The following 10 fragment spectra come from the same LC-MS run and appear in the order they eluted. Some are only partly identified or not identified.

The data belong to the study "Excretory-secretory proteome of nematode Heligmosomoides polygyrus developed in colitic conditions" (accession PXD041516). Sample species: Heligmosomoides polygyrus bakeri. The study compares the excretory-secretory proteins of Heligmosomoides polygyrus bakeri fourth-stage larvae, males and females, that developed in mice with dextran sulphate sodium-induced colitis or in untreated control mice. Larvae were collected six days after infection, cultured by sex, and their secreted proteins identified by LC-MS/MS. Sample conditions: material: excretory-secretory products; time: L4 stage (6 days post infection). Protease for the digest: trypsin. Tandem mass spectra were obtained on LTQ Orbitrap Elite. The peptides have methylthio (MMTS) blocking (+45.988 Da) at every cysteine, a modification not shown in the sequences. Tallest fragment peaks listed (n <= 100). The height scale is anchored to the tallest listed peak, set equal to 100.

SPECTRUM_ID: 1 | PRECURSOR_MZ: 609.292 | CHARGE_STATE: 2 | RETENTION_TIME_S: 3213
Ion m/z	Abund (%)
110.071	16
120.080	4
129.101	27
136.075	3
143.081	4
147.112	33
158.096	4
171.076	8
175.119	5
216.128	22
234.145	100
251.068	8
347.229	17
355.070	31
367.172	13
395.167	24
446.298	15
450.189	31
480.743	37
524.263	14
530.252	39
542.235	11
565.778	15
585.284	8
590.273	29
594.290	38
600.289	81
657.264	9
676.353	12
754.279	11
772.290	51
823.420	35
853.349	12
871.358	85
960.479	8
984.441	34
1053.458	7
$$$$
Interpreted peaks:
- 147.112: y1
- 234.145: y2
- 347.229: y3
- 446.298: y4
- 676.353: y6
- 823.420: y7
- 960.479: y8
- 480.743: y8 2+
- 524.263: y9 2+
- 171.076: b2
- 395.167: b4
- 542.235: b5
- 657.264: b6
- 772.290: b7
- 871.358: b8
- 984.441: b9
- 129.101: y1-H2O
- 754.279: b7-H2O
- 853.349: b8-H2O
- 1053.458: b10-H2O
- 143.081: a2
- 367.172: a4
- 600.289: parent-H2O 2+
- 110.071: immonium H
- 120.080: immonium F
Proposed sequence: [Delta:H(2)C(2)]-SGSHFDDVISK
Posterior probability: 0.45
Next best: something unlisted (confidence 0.55)

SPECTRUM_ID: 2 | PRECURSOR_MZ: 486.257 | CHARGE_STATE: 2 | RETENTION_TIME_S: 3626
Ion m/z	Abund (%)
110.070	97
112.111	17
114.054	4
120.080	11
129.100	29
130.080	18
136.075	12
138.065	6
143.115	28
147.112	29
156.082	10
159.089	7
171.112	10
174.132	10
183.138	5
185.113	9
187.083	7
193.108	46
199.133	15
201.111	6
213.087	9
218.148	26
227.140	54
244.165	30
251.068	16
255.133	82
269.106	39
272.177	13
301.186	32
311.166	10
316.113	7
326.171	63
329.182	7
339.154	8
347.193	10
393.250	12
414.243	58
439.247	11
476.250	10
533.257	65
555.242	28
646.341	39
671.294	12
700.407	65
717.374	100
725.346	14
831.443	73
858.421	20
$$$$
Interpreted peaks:
- 147.112: y1
- 218.148: y2
- 347.193: y3
- 533.257: y5
- 646.341: y6
- 717.374: y7
- 255.133: b2
- 326.171: b3
- 439.247: b4
- 129.100: y1-H2O
- 329.182: y3-H2O
- 112.111: a1
- 227.140: a2
- 316.113: internal-GEE
Proposed sequence: [Delta:H(2)C(2)]-IDALGEEAK
Posterior probability: 0.70
Next best: something unlisted (confidence 0.30)

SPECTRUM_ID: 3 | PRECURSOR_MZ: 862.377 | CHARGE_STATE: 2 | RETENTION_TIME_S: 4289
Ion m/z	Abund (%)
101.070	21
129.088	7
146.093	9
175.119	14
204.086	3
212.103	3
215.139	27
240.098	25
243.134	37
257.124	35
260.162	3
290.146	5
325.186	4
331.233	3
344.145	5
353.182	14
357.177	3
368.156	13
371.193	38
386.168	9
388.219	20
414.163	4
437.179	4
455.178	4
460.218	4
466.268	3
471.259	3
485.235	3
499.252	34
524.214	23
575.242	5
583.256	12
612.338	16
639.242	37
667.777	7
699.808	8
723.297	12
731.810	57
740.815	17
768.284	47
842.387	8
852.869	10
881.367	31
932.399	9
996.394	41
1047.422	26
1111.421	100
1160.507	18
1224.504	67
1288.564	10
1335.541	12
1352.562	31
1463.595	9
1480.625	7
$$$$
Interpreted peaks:
- 175.119: y1
- 290.146: y2
- 437.179: y3
- 524.214: y4
- 639.242: y5
- 768.284: y6
- 881.367: y7
- 996.394: y8
- 1111.421: y9
- 1224.504: y10
- 1352.562: y11
- 1480.625: y12
- 740.815: y12 2+
- 243.134: b2
- 371.193: b3
- 499.252: b4
- 612.338: b5
- 842.387: b7
- 460.218: y4-CH4SO
- 575.242: y5-CH4SO
- 932.399: y8-CH4SO
- 1047.422: y9-CH4SO
- 1160.507: y10-CH4SO
- 1288.564: y11-CH4SO
- 1335.541: y11-NH3
- 667.777: y11-H2O 2+
- 1463.595: y12-NH3
- 731.810: y12-H2O 2+
- 353.182: b3-H2O
- 215.139: a2
- 471.259: a4
- 852.869: parent-H2O 2+
- 257.124: internal-QQ
- 344.145: internal-LDD
- 357.177: internal-QLD
- 368.156: internal-EQQ-H2O
- 386.168: internal-EQQ
- 485.235: internal-QQLD
- 101.070: immonium Q
Proposed sequence: LEQQLDDLEDSM[Oxidation]DR at M+1
Posterior probability: 0.99

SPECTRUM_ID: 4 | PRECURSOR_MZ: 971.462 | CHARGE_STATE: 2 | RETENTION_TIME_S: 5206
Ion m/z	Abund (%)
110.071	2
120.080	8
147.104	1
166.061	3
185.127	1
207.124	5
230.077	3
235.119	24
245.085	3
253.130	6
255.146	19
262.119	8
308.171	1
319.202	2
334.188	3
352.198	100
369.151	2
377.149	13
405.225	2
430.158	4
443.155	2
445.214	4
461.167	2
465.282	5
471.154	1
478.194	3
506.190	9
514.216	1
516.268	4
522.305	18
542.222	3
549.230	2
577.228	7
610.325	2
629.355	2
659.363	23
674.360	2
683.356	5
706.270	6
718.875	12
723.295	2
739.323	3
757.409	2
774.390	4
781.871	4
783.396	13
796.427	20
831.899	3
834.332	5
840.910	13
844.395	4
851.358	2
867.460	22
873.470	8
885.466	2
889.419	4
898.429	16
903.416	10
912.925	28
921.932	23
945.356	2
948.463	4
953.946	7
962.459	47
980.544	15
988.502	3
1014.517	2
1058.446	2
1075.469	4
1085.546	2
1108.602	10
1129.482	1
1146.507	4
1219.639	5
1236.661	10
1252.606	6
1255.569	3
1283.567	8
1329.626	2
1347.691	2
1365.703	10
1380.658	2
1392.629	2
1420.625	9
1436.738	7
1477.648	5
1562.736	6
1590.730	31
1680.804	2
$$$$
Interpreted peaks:
- 255.146: y2
- 352.198: y3
- 465.282: y4
- 522.305: y5
- 659.363: y6
- 796.427: y7
- 867.460: y8
- 980.544: y9
- 1108.602: y10
- 1236.661: y11
- 1365.703: y12
- 683.356: y12 2+
- 1436.738: y13
- 718.875: y13 2+
- 783.396: y14 2+
- 1680.804: y15
- 840.910: y15 2+
- 262.119: b2
- 377.149: b3
- 506.190: b4
- 577.228: b5
- 706.270: b6
- 834.332: b7
- 1075.469: b9
- 1146.507: b10
- 1283.567: b11
- 1420.625: b12
- 1477.648: b13
- 739.323: b13 2+
- 1590.730: b14
- 844.395: b15 2+
- 912.925: b16 2+
- 334.188: y3-H2O
- 1219.639: y11-NH3
- 610.325: y11-NH3 2+
- 774.390: y14-H2O 2+
- 831.899: y15-H2O 2+
- 889.419: y16-NH3 2+
- 945.356: b8-NH3
- 1058.446: b9-NH3
- 1129.482: b10-NH3
- 478.194: a4
- 549.230: a5
- 1255.569: a11
- 1392.629: a12
- 1562.736: a14
- 962.459: parent-H2O 2+
- 185.127: internal-LA
- 207.124: internal-PH-CO
- 230.077: internal-ND
- 235.119: internal-PH
- 308.171: internal-HGL
- 405.225: internal-HGLP
- 430.158: internal-NDEA
- 110.071: immonium H
- 120.080: immonium F
Proposed sequence: FNDEAQ[Deamidated]QQLAHHGLPHV
Posterior probability: 0.99

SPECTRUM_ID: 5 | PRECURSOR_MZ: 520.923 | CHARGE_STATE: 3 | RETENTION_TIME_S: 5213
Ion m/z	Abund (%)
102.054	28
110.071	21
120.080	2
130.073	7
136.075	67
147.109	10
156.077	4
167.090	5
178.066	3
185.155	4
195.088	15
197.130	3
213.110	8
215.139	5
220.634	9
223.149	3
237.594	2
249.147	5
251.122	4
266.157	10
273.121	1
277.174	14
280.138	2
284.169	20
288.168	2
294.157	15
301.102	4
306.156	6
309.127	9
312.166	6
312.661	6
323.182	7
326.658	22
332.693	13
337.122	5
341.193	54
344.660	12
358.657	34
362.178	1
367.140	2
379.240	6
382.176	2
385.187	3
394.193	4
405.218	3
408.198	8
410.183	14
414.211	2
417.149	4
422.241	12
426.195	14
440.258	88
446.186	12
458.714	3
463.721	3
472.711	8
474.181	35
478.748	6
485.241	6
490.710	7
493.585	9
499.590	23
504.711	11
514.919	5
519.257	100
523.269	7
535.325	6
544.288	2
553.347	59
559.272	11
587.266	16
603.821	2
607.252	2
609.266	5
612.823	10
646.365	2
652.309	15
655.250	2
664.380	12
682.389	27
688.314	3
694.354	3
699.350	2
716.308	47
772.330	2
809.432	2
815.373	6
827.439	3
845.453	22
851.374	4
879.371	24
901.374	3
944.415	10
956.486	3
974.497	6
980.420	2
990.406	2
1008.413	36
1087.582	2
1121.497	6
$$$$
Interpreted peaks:
- 284.169: y2
- 341.193: y3
- 440.258: y4
- 220.634: y4 2+
- 553.347: y5
- 277.174: y5 2+
- 682.389: y6
- 845.453: y7
- 974.497: y8
- 1087.582: y9
- 544.288: y9 2+
- 612.823: y10 2+
- 694.354: y11 2+
- 337.122: b2
- 474.181: b3
- 237.594: b3 2+
- 587.266: b4
- 716.308: b5
- 358.657: b5 2+
- 879.371: b6
- 1008.413: b7
- 504.711: b7 2+
- 1121.497: b8
- 323.182: y3-H2O
- 664.380: y6-H2O
- 332.693: y6-H2O 2+
- 827.439: y7-H2O
- 956.486: y8-H2O
- 478.748: y8-H2O 2+
- 603.821: y10-H2O 2+
- 273.121: b2-CH4SO
- 410.183: b3-CH4SO
- 523.269: b4-CH4SO
- 652.309: b5-CH4SO
- 815.373: b6-CH4SO
- 944.415: b7-CH4SO
- 990.406: b7-H2O
- 309.127: a2
- 446.186: a3
- 559.272: a4
- 688.314: a5
- 851.374: a6
- 980.420: a7
- 499.590: parent-CH4SO 3+
- 514.919: parent-H2O 3+
- 195.088: internal-GH
- 294.157: internal-VGH
- 414.211: internal-YHI
- 102.054: immonium E
- 110.071: immonium H
- 136.075: immonium Y
Proposed sequence: [Delta:H(2)C(2)]-M[Oxidation]YHIEYEIVGHK
Posterior probability: 0.90

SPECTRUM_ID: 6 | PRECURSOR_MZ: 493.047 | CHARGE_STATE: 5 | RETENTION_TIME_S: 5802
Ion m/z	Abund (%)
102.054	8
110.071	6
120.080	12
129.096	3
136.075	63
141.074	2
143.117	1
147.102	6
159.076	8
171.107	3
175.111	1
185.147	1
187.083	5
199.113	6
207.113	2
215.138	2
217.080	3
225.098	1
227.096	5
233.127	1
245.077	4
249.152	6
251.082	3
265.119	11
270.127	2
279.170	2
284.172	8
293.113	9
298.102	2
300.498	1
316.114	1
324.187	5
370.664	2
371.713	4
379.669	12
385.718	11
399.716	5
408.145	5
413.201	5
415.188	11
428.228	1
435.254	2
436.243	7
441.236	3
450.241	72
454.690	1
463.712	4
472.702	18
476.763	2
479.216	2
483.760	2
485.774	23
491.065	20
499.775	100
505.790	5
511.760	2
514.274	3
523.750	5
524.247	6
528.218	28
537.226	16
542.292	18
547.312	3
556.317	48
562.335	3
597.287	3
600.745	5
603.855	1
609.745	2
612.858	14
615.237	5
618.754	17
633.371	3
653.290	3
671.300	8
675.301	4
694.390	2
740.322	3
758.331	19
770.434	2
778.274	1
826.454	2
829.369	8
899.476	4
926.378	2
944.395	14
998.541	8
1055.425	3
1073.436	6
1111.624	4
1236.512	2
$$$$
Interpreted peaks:
- 284.172: y2
- 207.113: y3 2+
- 671.300: y5
- 758.331: y6
- 379.669: y6 2+
- 829.369: y7
- 415.188: y7 2+
- 944.395: y8
- 472.702: y8 2+
- 1073.436: y9
- 537.226: y9 2+
- 1236.512: y10
- 618.754: y10 2+
- 675.301: y11 2+
- 633.371: b6
- 770.434: b7
- 385.718: b7 2+
- 899.476: b8
- 450.241: b8 2+
- 300.498: b8 3+
- 998.541: b9
- 499.775: b9 2+
- 1111.624: b10
- 556.317: b10 2+
- 612.858: b11 2+
- 694.390: b12 2+
- 524.247: y4-H2O
- 653.290: y5-H2O
- 740.322: y6-H2O
- 370.664: y6-H2O 2+
- 926.378: y8-H2O
- 1055.425: y9-H2O
- 528.218: y9-H2O 2+
- 609.745: y10-H2O 2+
- 441.236: b8-H2O 2+
- 547.312: b10-H2O 2+
- 603.855: b11-H2O 2+
- 159.076: internal-AS
- 217.080: internal-SE
- 245.077: internal-ED
- 265.119: internal-YE-CO
- 293.113: internal-YE
- 298.102: internal-EDA-H2O
- 316.114: internal-EDA
- 102.054: immonium E
- 110.071: immonium H
- 136.075: immonium Y
Proposed sequence: TPAHLLHEVILYEDASEEEHK at M+1
Posterior probability: 0.99

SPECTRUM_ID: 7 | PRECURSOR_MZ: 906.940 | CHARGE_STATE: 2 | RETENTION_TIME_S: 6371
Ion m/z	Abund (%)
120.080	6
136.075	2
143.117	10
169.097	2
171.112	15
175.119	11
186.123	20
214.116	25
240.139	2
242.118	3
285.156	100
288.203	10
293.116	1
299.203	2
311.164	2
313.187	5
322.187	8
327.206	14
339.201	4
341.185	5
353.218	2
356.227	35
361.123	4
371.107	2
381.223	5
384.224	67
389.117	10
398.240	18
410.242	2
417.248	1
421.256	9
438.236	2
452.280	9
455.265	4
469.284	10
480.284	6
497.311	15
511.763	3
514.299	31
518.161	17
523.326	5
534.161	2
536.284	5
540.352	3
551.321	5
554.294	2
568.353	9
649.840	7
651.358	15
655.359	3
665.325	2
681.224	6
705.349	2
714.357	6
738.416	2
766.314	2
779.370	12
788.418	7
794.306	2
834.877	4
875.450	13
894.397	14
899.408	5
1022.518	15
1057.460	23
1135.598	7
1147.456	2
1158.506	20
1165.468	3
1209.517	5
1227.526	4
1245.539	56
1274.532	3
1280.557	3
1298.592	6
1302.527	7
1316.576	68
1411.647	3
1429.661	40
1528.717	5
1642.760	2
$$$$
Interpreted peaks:
- 175.119: y1
- 322.187: y2
- 421.256: y3
- 536.284: y4
- 665.325: y5
- 779.370: y6
- 894.397: y7
- 1057.460: y8
- 1158.506: y9
- 1245.539: y10
- 1316.576: y11
- 1429.661: y12
- 1528.717: y13
- 1642.760: y14
- 171.112: b2
- 285.156: b3
- 384.224: b4
- 497.311: b5
- 1227.526: y10-H2O
- 1411.647: y12-H2O
- 480.284: b5-NH3
- 551.321: b6-NH3
- 738.416: b8-H2O
- 143.117: a2
- 356.227: a4
- 313.187: internal-VNV
- 327.206: internal-NVL
- 398.240: internal-NVLA
- 120.080: immonium F
- 136.075: immonium Y
Proposed sequence: AVNVLASTYDNEDVFR
Posterior probability: 0.99

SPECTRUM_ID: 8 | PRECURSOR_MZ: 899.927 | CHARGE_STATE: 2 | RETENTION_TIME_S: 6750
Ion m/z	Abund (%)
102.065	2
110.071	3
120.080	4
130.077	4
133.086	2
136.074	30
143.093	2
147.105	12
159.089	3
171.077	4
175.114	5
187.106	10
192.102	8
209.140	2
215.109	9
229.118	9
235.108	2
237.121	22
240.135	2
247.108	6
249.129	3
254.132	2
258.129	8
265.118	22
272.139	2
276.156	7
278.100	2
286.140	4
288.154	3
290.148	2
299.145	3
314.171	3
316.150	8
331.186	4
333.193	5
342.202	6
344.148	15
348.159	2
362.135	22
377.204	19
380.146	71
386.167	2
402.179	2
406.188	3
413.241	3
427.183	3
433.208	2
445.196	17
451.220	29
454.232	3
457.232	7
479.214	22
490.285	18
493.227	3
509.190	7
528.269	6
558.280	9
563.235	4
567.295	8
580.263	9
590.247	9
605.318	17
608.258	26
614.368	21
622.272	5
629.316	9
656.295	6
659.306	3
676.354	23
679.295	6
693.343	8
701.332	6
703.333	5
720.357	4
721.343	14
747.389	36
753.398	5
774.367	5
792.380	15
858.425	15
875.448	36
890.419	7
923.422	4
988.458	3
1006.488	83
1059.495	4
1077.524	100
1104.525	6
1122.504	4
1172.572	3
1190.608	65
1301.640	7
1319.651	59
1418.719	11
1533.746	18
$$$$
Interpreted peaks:
- 276.156: y2
- 377.204: y3
- 490.285: y4
- 605.318: y5
- 676.354: y6
- 747.389: y7
- 875.448: y8
- 1006.488: y9
- 1077.524: y10
- 1190.608: y11
- 1319.651: y12
- 1418.719: y13
- 1533.746: y14
- 265.118: b2
- 380.146: b3
- 479.214: b4
- 608.258: b5
- 721.343: b6
- 792.380: b7
- 923.422: b8
- 1122.504: b10
- 858.425: y8-NH3
- 1301.640: y12-H2O
- 247.108: b2-H2O
- 362.135: b3-H2O
- 590.247: b5-H2O
- 703.333: b6-H2O
- 774.367: b7-H2O
- 237.121: a2
- 451.220: a4
- 580.263: a5
- 693.343: a6
- 890.419: parent-H2O 2+
- 229.118: internal-VE
- 314.171: internal-ELA
- 316.150: internal-TDV
- 342.202: internal-VEL
- 344.148: internal-DVE
- 386.167: internal-QAAD
- 402.179: internal-AMQA
- 413.241: internal-VELA
- 445.196: internal-TDVE
- 457.232: internal-DVEL
- 136.074: immonium Y
Proposed sequence: YTDVELAMQAADLTEK at M+1
Posterior probability: 0.90

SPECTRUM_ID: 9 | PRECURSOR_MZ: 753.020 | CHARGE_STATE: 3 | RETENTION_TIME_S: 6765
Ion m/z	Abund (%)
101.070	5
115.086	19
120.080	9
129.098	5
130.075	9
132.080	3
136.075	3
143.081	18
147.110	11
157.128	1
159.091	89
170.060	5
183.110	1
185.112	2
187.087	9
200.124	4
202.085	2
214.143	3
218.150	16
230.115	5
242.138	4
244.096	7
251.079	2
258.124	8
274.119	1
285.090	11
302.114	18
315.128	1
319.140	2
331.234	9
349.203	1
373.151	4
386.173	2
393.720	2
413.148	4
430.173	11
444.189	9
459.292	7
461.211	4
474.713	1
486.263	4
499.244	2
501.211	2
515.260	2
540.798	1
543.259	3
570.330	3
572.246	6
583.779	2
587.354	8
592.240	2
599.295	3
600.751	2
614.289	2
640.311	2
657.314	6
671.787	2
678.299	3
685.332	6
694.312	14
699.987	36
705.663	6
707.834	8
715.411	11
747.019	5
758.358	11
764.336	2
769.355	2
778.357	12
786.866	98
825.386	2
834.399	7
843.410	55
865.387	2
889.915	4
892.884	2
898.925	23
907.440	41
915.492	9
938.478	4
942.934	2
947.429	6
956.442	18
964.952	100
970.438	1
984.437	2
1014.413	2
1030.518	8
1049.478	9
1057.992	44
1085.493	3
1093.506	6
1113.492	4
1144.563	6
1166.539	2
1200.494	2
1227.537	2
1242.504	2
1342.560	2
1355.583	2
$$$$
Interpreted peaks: no ion series assigned
Proposed sequence: unidentified

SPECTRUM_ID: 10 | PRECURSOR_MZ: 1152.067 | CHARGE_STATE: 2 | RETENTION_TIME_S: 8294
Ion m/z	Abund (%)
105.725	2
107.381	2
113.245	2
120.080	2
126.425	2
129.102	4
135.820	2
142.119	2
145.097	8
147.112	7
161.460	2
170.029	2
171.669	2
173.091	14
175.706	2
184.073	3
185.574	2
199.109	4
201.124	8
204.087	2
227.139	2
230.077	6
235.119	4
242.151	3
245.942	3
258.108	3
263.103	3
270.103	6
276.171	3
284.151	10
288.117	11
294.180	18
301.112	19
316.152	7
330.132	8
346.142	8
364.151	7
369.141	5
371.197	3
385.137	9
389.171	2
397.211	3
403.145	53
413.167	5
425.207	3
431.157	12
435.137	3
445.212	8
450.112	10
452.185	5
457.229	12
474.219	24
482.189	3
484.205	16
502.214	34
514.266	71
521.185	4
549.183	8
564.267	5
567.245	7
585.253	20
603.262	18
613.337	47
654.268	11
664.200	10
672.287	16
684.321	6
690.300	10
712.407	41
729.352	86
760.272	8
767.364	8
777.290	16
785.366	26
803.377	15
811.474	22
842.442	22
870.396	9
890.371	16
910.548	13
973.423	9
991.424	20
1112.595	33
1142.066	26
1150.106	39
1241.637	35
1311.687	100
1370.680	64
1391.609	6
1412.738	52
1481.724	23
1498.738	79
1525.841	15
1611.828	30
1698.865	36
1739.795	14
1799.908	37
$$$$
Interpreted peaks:
- 147.112: y1
- 729.352: y6
- 842.442: y7
- 1311.687: y12
- 1412.738: y13
- 1525.841: y14
- 230.077: b2
- 301.112: b3
- 450.112: b4
- 549.183: b5
- 664.200: b6
- 777.290: b7
- 890.371: b8
- 991.424: b9
- 129.102: y1-H2O
- 760.272: b7-NH3
- 973.423: b9-H2O
- 521.185: a5
- 435.137: internal-ACVD
Proposed sequence: DNACVDLLTPATTVLPQQDNK at M+1
Posterior probability: 0.90